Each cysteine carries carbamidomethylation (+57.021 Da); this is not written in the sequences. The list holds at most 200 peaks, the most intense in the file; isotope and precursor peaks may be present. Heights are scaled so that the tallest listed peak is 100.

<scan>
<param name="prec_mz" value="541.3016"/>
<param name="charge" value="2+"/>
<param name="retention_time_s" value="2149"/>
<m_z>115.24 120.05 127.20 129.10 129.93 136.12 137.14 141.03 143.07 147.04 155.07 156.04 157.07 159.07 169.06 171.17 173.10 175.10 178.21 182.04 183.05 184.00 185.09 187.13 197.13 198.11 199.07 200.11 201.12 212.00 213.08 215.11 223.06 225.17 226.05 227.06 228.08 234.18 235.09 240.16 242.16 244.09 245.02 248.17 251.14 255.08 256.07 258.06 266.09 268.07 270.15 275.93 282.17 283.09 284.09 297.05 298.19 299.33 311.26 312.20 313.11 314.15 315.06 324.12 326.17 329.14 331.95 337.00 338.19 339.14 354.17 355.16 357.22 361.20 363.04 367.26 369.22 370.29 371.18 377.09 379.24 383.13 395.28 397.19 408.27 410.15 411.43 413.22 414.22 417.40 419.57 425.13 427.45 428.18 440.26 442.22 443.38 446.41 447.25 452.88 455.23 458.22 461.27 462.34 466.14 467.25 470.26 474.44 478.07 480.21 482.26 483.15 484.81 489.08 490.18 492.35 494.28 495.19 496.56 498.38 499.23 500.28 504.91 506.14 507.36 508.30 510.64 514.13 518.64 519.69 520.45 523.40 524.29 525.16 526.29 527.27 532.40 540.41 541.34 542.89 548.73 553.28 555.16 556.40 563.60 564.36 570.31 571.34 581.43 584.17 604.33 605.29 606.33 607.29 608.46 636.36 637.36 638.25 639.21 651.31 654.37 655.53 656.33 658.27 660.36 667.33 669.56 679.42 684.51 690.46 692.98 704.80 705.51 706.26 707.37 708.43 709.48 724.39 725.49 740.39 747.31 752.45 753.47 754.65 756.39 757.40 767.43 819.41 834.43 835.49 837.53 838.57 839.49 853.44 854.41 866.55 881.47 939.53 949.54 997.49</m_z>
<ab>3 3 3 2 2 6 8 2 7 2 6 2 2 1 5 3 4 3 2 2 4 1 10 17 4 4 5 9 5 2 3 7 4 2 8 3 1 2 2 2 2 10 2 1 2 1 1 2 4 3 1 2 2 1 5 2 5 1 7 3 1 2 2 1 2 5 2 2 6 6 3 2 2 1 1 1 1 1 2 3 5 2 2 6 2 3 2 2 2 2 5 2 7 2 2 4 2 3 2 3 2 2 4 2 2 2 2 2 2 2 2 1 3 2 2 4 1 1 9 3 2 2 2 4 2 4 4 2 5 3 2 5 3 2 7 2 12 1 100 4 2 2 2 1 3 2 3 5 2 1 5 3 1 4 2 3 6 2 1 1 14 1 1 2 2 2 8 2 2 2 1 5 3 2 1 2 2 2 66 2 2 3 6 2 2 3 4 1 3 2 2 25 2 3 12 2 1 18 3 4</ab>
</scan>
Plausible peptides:
1. AATLAQELEK(+8): secure, 99%
Modified residues: a heavy SILAC label on K10; Molecular formula: C40[13C]6H80N10[15N]2O17; Calculated mass: 1080.5906 Da; Mass error: -1.8 ppm; Bonds covered: 7 of 9; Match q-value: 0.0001; Taxon: Homo sapiens; Precursor neutral mass: 1080.589 Da
Ions assigned: 137.14 y1-H2O; 143.07 b2; 155.07 y1; 226.05 b3-H2O; 244.09 b3; 357.22 b4; 397.19 y3; 526.29 y4; 527.27 y4 iso1; 532.40 precursor-H2O++; 637.36 y5-NH3; 638.25 y5-NH3 iso1; 654.37 y5; 655.53 y5 iso1; 667.33 b7-H2O; 725.49 y6; 838.57 y7; 839.49 y7 iso1; 939.53 y8

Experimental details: The origin of the sample is Homo sapiens. SILAC-labelled HEK293 Flp-In T-REx cells, siRNA knockdown for 72 h, equal lysate amounts mixed, urea lysis, reduction/alkylation, tryptic in-solution digestion; Vanquish Neo UHPLC coupled to Orbitrap Ascend Tribrid. Recorded for this sample: strain: HEK293 Flp-In T-REx; material: whole cell lysate; medium: SILAC DMEM high glucose with 10% dialyzed FBS; time: 72 h after siRNA transfection; silac mix: TRABD siRNA versus non-targeting siRNA. The proteins had been digested by trypsin. Tandem mass spectra were obtained on Orbitrap Ascend by means of HCD fragmentation. Fragments were measured at unit resolution, so match them within 0.5 m/z.